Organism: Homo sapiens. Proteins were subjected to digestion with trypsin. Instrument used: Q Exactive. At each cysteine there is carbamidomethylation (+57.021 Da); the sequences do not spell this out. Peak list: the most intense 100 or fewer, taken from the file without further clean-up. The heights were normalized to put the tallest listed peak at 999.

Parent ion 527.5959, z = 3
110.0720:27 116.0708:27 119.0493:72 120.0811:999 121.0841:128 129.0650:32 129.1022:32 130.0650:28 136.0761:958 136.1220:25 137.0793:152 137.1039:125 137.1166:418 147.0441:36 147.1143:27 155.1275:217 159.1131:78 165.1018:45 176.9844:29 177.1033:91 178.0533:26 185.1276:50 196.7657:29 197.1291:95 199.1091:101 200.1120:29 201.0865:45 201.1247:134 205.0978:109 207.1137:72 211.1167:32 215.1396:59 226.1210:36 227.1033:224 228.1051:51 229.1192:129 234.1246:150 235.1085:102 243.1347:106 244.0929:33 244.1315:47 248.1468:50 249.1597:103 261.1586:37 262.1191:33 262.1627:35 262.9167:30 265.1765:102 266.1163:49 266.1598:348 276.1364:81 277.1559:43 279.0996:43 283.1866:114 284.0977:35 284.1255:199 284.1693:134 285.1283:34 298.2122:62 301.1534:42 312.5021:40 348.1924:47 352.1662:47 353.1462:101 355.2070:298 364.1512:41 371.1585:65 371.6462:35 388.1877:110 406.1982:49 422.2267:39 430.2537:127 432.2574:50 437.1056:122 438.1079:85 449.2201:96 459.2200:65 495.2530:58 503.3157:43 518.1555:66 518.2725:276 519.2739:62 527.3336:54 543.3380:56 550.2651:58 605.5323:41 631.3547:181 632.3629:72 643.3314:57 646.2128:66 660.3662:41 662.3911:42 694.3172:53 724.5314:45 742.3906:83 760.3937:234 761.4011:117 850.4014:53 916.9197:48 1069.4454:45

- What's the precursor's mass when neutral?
  Mass (neutral) 1579.766 Da, computed as (m/z − 1.00728) × 3.

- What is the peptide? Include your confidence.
  FGFPEGSVELYAEK(+8.01) (confidence 0.99)

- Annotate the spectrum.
  155.1275 y_1 +K(+8.01); 284.1693 y_2 +E; 355.2070 y_3 +A; 518.2725 y_4 +Y; 631.3547 y_5 +L; 760.3937 y_6 +E; 205.0978 b_2 +FG; 352.1662 b_3 +F; 449.2201 b_4 +P; 137.1166 y_1-H2O; 266.1598 y_2-H2O; 742.3906 y_6-H2O; 177.1033 a_2; 199.1091 internal PE-CO; 201.0865 internal AE; 201.1247 internal VE-CO; 207.1137 internal YA-CO; 215.1396 internal EL-CO; 226.1210 internal GSV-H2O; 227.1033 internal PE; 229.1192 internal VE; 235.1085 internal YA; 243.1347 internal EL; 244.1315 internal GSV; 249.1597 internal LY-CO; 266.1163 internal PEG-H2O; 277.1559 internal LY; 284.1255 internal PEG; 348.1924 internal LYA; 364.1512 internal YAE; 371.1585 internal PEGS; 388.1877 internal ELY-H2O; 406.1982 internal ELY; 120.0811 immonium F; 136.0761 immonium Y; 121.0841 immonium F M+1; 137.0793 immonium Y M+1; 200.1120 internal PE-CO M+1; 228.1051 internal PE M+1; 285.1283 internal PEG M+1; 519.2739 y_4 M+1; 632.3629 y_5 M+1; 761.4011 y_6 M+1

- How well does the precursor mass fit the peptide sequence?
  The error is +0.6 ppm, given a calculated m/z of 527.5956.

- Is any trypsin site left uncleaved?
  None.

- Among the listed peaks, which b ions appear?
  b2, b3 and b4.